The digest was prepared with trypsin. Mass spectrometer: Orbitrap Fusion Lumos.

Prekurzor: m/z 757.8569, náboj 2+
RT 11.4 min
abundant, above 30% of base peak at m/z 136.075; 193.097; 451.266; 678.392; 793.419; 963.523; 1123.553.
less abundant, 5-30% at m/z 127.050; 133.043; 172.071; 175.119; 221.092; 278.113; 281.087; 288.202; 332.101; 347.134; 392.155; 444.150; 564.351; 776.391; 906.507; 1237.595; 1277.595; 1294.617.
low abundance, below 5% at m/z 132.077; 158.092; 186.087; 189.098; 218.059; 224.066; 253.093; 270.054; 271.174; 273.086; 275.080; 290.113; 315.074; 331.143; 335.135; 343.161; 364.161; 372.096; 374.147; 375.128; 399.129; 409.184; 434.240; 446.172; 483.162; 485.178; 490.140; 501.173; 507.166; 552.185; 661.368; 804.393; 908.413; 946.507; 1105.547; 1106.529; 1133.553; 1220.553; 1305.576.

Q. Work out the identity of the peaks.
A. 175.12 = y1 +R | 288.20 = y2 +L | 451.27 = y3 +Y | 564.35 = y4 +L | 678.39 = y5 +N | 793.42 = y6 +D | 906.51 = y7 +L | 963.52 = y8 +G | 1123.55 = y9 +C(+57.02) | 1237.60 = y10 +N | 1294.62 = y11 +G | 221.09 = b2 +GY | 278.11 = b3 +G | 392.16 = b4 +N | 552.19 = b5 +C(+57.02) | 158.09 = y1-NH3 | 271.17 = y2-NH3 | 434.24 = y3-NH3 | 661.37 = y5-NH3 | 776.39 = y6-NH3 | 1105.55 = y9-H2O | 1106.53 = y9-NH3 | 1277.60 = y11-NH3 | 374.15 = b4-H2O | 375.13 = b4-NH3 | 193.10 = a2 | 364.16 = a4 | 172.07 = internal GN | 218.06 = internal C(+57.02)G | 275.08 = internal NC(+57.02) | 331.14 = internal C(+57.02)GL | 332.10 = internal GNC(+57.02) | 335.14 = internal YGN | 343.16 = internal LDN | 446.17 = internal C(+57.02)GLD | 133.04 = imm(C(cam)) | 136.08 = imm(Y)

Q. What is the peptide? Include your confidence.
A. GYGNC(+57.02)GLDNLYLR
Conf.: 99%

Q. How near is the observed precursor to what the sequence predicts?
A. Computed m/z 757.8565, giving +0.6 ppm error.